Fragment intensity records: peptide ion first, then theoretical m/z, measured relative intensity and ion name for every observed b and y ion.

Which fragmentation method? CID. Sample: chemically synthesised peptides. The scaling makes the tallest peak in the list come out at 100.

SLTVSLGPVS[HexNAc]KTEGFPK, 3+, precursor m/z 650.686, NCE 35
201.123 : 9 = b2+; 244.166 : 3 = y2+; 302.171 : 6 = b3+; 391.234 : 1 = y3+; 401.239 : 6 = b4+
448.255 : 6 = y4+; 488.271 : 8 = b5+; 548.780 : 8 = y8++; 577.298 : 100 = y5+; 598.314 : 2 = y9++
601.356 : 16 = b6+; 636.856 : 7 = b11++; 658.377 : 1 = b7+; 675.351 : 60 = y11++; 678.346 : 1 = y6+
687.380 : 2 = b12++; 731.893 : 32 = y12++; 755.430 : 5 = b8+; 775.409 : 70 = y13++; 780.412 : 2 = b14++
824.943 : 45 = y14++; 854.498 : 3 = b9+; 902.472 : 2 = b16++; 932.009 : 4 = y16++; 1096.552 : 6 = y8+

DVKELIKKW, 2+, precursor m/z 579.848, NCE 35
205.097 : 9 = y1+; 215.103 : 3 = b2+; 333.192 : 24 = y2+; 343.198 : 4 = b3+; 408.753 : 2 = y6++
461.287 : 15 = y3+; 472.240 : 11 = b4+; 472.800 : 48 = y7++; 477.803 : 62 = b8++; 522.334 : 100 = y8++
585.324 : 5 = b5+; 687.455 : 16 = y5+; 698.408 : 24 = b6+; 816.498 : 26 = y6+; 826.503 : 18 = b7+
944.593 : 6 = y7+; 954.598 : 17 = b8+

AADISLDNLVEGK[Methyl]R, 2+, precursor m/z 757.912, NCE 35
258.108 : 11 = b3+; 317.230 : 2 = y2+; 371.193 : 5 = b4+; 374.251 : 19 = y3+; 415.248 : 7 = y7++
458.225 : 8 = b5+; 472.762 : 2 = y8++; 503.294 : 15 = y4+; 529.304 : 5 = y9++; 571.309 : 4 = b6+
572.820 : 18 = y10++; 602.362 : 15 = y5+; 629.362 : 100 = y11++; 670.856 : 2 = b13++; 686.336 : 33 = b7+
686.875 : 10 = y12++; 715.446 : 9 = y6+; 722.394 : 8 = y13++; 800.378 : 2 = b8+; 829.489 : 74 = y7+
913.463 : 7 = b9+; 944.516 : 35 = y8+; 1012.531 : 4 = b10+; 1057.600 : 18 = y9+; 1141.573 : 3 = b11+
1144.632 : 43 = y10+; 1257.716 : 3 = y11+; 1340.706 : 2 = b13+; 1372.743 : 1 = y12+

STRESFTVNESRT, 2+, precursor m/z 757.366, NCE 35
345.188 : 14 = b3+; 363.199 : 58 = y3+; 474.231 : 8 = b4+; 492.241 : 8 = y4+; 561.263 : 6 = b5+
576.270 : 3 = b10++; 606.284 : 19 = y5+; 663.326 : 11 = y11++; 697.837 : 58 = b12++; 705.353 : 19 = y6+
708.331 : 19 = b6+; 713.850 : 11 = y12++; 806.400 : 22 = y7+; 809.379 : 8 = b7+; 908.447 : 25 = b8+
953.469 : 17 = y8+; 1022.490 : 22 = b9+; 1040.501 : 33 = y9+; 1151.533 : 100 = b10+; 1169.543 : 28 = y10+
1238.565 : 8 = b11+

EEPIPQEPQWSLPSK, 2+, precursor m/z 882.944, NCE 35
331.198 : 10 = y3+; 356.145 : 2 = b3+; 423.229 : 7 = y7++; 444.282 : 2 = y4+; 469.229 : 7 = b4+
531.314 : 4 = y5+; 648.833 : 100 = y11++; 694.341 : 2 = b6+; 717.393 : 2 = y6+; 753.901 : 70 = y13++
823.383 : 4 = b7+; 942.504 : 20 = y8+; 1071.547 : 5 = y9+; 1199.605 : 2 = y10+; 1234.574 : 2 = b10+
1296.658 : 86 = y11+; 1321.606 : 1 = b11+; 1434.690 : 8 = b12+; 1506.795 : 1 = y13+

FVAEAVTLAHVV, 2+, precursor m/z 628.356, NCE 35
217.155 : 10 = y2+; 247.144 : 20 = b2+; 318.181 : 8 = b3+; 354.214 : 26 = y3+; 369.729 : 3 = y7++
425.251 : 46 = y4+; 447.224 : 16 = b4+; 469.769 : 3 = y9++; 505.287 : 9 = y10++; 518.261 : 25 = b5+
520.282 : 98 = b10++; 538.335 : 43 = y5+; 554.822 : 8 = y11++; 569.816 : 100 = b11++; 617.329 : 31 = b6+
639.382 : 62 = y6+; 718.377 : 20 = b7+; 738.451 : 51 = y7+; 809.488 : 34 = y8+; 831.461 : 31 = b8+
902.498 : 24 = b9+; 938.531 : 19 = y9+; 1009.568 : 83 = y10+; 1039.557 : 49 = b10+; 1108.636 : 1 = y11+
1138.625 : 13 = b11+

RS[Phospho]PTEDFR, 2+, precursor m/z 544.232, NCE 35
175.119 : 3 = y1+; 261.607 : 1 = b4++; 322.187 : 100 = y2+; 324.107 : 14 = b2+; 421.160 : 2 = b3+
437.214 : 5 = y3+; 457.176 : 2 = b7++; 466.181 : 3 = y7++; 522.207 : 7 = b4+; 566.257 : 1 = y4+
651.250 : 5 = b5+; 667.305 : 1 = y5+; 764.357 : 20 = y6+; 766.277 : 62 = b6+; 913.345 : 4 = b7+

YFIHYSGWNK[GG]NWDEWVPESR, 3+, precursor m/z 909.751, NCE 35
262.151 : 9 = y2+; 311.139 : 4 = b2+; 391.194 : 2 = y3+; 406.192 : 1 = b6++; 424.223 : 2 = b3+
434.703 : 1 = b7++; 488.246 : 100 = y4+; 527.743 : 1 = b8++; 561.282 : 7 = b4+; 584.764 : 2 = b9++
587.315 : 24 = y5+; 602.275 : 2 = y9++; 659.297 : 2 = y10++; 705.833 : 5 = b10++; 724.345 : 12 = b5+
762.855 : 6 = b11++; 773.394 : 27 = y6+; 780.365 : 6 = y11++; 811.377 : 10 = b6+; 837.387 : 7 = y12++
855.894 : 18 = b12++; 868.399 : 9 = b7+; 902.437 : 9 = y7+; 913.408 : 1 = b13++; 930.427 : 1 = y13++
958.937 : 5 = y14++; 977.929 : 12 = b14++; 1002.453 : 9 = y15++; 1017.464 : 25 = y8+; 1054.478 : 18 = b8+
1070.969 : 22 = b15++; 1083.985 : 7 = y16++; 1120.503 : 98 = b16++; 1152.515 : 5 = y17++; 1168.521 : 13 = b9+
1203.543 : 14 = y9+; 1233.551 : 5 = b18++; 1277.067 : 1 = b19++; 1317.586 : 8 = y10+; 1410.659 : 3 = b10+
1524.702 : 2 = b11+